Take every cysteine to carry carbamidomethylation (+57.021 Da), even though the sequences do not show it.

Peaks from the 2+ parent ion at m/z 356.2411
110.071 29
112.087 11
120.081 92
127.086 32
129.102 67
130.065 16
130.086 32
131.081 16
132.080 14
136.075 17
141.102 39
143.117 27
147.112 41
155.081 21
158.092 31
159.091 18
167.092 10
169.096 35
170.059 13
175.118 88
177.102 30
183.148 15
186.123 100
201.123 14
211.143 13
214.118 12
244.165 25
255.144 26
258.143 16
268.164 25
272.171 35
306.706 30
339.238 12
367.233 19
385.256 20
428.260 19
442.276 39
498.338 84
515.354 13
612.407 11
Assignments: y1 +K (147.112), y5 (515.354), y6 +P (612.407), y6++ (306.706), b4 (367.233), y1-H2O (129.102), y1-NH3 (130.086), a4 (339.238)
First choice: VPGLVVK
Confidence in the match: 0.95
Modifications: none
Calculated mass: 710.4691 Da
Cleavages seen: 4 of 6
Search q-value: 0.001
Observed mass: 710.468 Da

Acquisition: Digest: trypsin. These are HCD spectra acquired on Q Exactive HF.